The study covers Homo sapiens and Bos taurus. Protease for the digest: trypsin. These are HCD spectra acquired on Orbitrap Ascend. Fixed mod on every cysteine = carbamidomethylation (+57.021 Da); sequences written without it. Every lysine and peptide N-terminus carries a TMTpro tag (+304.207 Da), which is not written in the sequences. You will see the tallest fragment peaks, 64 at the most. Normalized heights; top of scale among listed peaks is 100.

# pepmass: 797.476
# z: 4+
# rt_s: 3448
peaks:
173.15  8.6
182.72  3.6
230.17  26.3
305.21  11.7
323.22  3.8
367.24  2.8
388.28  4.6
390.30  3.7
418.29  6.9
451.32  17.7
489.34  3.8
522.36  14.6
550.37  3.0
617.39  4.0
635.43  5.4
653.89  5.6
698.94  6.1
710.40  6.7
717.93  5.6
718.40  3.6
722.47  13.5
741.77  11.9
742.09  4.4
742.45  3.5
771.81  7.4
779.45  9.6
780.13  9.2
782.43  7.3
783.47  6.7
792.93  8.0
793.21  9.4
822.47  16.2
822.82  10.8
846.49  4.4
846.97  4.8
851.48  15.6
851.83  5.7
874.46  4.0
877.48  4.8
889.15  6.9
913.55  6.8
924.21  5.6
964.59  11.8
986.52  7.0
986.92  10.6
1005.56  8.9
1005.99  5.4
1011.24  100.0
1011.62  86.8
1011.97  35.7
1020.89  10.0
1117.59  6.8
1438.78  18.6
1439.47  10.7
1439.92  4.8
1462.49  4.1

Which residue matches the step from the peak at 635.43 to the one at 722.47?
It works out to 87.04, which fits serine (S) (residue mass 87.03).

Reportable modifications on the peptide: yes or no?
No, none to report.

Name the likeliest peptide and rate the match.
LAQQEKQEQVKIESLAK (firm, 99%)

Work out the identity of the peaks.
305.21 → intact tag
390.30 → a1
418.29 → b1
451.32 → y1
489.34 → b2
522.36 → y2
617.39 → b3
635.43 → y3
653.89 → b6++
698.94 → y7++
717.93 → b7++
722.47 → y4
741.77 → b11+++
771.81 → y12+++
822.47 → b13+++
846.49 → b9++
964.59 → y6